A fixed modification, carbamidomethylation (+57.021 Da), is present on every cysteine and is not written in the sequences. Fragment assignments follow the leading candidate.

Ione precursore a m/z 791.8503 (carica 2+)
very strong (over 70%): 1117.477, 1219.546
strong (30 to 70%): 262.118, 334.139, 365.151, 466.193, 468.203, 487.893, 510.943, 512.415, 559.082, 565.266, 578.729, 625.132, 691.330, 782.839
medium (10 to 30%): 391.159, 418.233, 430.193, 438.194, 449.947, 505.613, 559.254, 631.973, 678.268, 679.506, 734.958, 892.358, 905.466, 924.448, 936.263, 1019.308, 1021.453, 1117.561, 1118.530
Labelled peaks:
| m/z | ion |
|---|---|
| 365.15 | b4 |
| 418.23 | y4 |
| 466.19 | b5 |
| 559.25 | y11++ |
| 678.27 | b7 |
| 691.33 | y7 |
| 782.84 | parent-H2O++ |
| 892.36 | b9 |
Peptide: GGSYTPDDVEGSGDVK
Assignment confidence: 90%
Mass error: +4.2 ppm
Matched intensity: 24%
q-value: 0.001
From protein: 2-oxoglutarate dehydrogenase E1 component (sucA, Q57AX5)
Location: 328-343
Taxon: Brucella abortus
Measured neutral mass: 1581.686 Da
Residues whose order the peaks leave open: G1-Y4, P6-D7, D8-V9, E10-S12, G13-K16

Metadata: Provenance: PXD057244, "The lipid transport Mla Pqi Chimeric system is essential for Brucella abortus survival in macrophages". Sample origin: Brucella abortus. Experimental condition: material: cell lysate; extract: Strep-tag affinity pull-down of MpcA (MagStrep XT beads). Enzyme: trypsin. The instrument in this experiment was timsTOF Pro.